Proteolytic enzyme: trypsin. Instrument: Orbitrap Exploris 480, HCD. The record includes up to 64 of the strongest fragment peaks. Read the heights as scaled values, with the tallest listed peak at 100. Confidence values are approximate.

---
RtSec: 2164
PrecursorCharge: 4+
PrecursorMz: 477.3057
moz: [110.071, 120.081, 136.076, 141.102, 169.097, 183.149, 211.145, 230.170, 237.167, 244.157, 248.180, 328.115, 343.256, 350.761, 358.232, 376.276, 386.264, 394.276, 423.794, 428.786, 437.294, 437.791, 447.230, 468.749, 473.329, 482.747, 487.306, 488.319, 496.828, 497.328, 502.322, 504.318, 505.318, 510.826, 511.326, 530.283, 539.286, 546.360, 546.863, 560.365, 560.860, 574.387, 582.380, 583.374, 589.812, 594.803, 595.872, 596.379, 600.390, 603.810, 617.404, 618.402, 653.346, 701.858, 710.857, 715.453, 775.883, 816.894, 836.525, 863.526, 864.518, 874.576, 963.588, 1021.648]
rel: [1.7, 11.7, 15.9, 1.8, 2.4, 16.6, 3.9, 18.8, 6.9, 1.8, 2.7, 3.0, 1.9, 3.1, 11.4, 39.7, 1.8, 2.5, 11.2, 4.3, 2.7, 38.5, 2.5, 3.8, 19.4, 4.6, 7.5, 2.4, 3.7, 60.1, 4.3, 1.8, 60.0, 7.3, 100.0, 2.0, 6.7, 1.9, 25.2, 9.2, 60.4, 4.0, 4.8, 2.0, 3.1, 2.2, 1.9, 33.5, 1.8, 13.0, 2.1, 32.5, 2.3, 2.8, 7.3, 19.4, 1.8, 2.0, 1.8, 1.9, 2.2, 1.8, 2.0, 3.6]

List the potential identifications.
- (tmt)-IK(tmt)SSFVAPLEK(tmt) [99%]

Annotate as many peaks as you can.
376.276,y1
505.318,y2
618.402,y3
715.453,y4
358.232,y4++
343.256,b1
350.761,b2++
394.276,b3++
874.576,b4
437.791,b4++
1021.648,b5
511.326,b5++
560.860,b6++
596.379,b7++
487.306,y2-H2O
244.157,y2-H2O++
600.390,y3-H2O
428.786,b4-H2O++
502.322,b5-H2O++
141.102,int. AP-CO
169.097,int. AP
183.149,int. PL-CO
211.145,int. PL
120.081,imm(F)
230.170,cleaved tag

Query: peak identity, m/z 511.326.
For m/z 511.326, the assignment is b5++: the first 5 residues (IKSSF), charge 2+.

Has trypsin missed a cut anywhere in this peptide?
The chain stayed uncut after K2, which makes 1.

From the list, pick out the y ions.
y1, y2, y3 and y4.